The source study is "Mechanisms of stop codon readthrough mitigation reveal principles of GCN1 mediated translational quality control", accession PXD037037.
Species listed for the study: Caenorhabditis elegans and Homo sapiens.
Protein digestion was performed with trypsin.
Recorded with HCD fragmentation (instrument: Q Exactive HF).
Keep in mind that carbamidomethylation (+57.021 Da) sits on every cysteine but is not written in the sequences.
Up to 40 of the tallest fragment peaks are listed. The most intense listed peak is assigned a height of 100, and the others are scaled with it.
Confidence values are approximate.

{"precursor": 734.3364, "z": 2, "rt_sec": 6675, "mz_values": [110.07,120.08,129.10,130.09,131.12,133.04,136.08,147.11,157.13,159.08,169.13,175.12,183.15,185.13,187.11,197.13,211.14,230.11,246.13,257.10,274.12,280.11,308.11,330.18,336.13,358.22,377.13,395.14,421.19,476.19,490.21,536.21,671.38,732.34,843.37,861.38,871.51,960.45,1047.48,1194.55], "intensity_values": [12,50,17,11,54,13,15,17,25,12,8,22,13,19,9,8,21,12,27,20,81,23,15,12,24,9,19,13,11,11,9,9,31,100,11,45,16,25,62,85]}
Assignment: no confident match